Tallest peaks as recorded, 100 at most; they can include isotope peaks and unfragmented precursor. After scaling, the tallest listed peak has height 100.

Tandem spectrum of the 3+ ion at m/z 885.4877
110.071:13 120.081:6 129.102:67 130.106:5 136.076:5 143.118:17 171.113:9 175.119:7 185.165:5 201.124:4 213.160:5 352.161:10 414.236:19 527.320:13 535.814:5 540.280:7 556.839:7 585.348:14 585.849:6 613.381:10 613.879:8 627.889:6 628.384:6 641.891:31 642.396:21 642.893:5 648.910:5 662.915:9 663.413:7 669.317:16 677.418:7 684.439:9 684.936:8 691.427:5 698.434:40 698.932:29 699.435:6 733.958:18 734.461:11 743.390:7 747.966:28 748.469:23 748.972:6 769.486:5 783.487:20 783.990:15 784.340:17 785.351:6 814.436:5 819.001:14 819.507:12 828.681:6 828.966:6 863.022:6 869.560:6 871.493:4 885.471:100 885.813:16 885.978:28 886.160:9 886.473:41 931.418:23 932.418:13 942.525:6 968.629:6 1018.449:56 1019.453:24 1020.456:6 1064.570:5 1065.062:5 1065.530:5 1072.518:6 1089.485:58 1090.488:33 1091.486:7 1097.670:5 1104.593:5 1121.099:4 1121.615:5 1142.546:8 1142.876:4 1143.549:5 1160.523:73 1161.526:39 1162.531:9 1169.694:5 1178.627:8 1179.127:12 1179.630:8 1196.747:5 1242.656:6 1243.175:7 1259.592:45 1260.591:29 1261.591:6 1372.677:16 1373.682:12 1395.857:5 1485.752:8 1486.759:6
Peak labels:
m/z 120.081: imm. F
m/z 136.076: imm. Y
m/z 143.118: a2
m/z 171.113: b2
m/z 175.119: y1
m/z 185.165: internal VL-CO
m/z 213.160: internal VL
m/z 414.236: b4
m/z 527.320: b5
m/z 535.814: b10^2
m/z 540.280: y4
m/z 585.348: b11^2
m/z 585.849: b11^2 iso1
m/z 641.891: b12^2
m/z 642.396: b12^2 iso1
m/z 642.893: b12^2 iso2
m/z 669.317: y5
m/z 698.434: b13^2
m/z 698.932: b13^2 iso1
m/z 699.435: b13^2 iso2
m/z 743.390: b7
m/z 747.966: b14^2
m/z 748.469: b14^2 iso1
m/z 748.972: b14^2 iso2
m/z 783.487: b15^2
m/z 783.990: b15^2 iso1
m/z 784.340: y6
m/z 814.436: b8
m/z 819.001: b16^2
m/z 819.507: b16^2 iso1
m/z 931.418: y7
m/z 932.418: y7 iso1
m/z 942.525: b9
m/z 1018.449: y8
m/z 1019.453: y8 iso1
m/z 1020.456: y8 iso2
m/z 1064.570: y19^2
m/z 1089.485: y9
m/z 1090.488: y9 iso1
m/z 1091.486: y9 iso2
m/z 1121.099: y20^2
m/z 1160.523: y10
m/z 1161.526: y10 iso1
m/z 1162.531: y10 iso2
m/z 1169.694: b11
m/z 1178.627: y21^2
m/z 1179.127: y21^2 iso1
m/z 1179.630: y21^2 iso2
m/z 1242.656: y22^2
m/z 1259.592: y11
m/z 1260.591: y11 iso1
m/z 1261.591: y11 iso2
m/z 1372.677: y12
m/z 1373.682: y12 iso1
m/z 1395.857: b13
m/z 1485.752: y13
m/z 1486.759: y13 iso1
Candidate peptides:
- AVKDLTDAKKVLIVAASFDETTYR, probability 99%
Molecular formula: C119H196N30O38 | Calculated monoisotopic mass: 2653.4327 Da | Error: +3.2 ppm | Share of listed intensity explained: 65% | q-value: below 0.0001 | Source protein: Large ribosomal subunit protein uL4 (rplD, B2UMT9) | Residues: 137-160 | Protein's organism: Akkermansia muciniphila | Observed mass: 2653.441 Da | Residues the ladder does not order: A1-V2, T6-D7, T21-Y23

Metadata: The origin of the sample is Akkermansia muciniphila ATCC BAA-835. Sample conditions: strain: MucT (ATCC BAA-835); material: cells; medium: basal medium; treatment: vehicle control; time: 12 h. Cleavage enzyme: trypsin. Data were collected with HCD fragmentation on Orbitrap Exploris 480.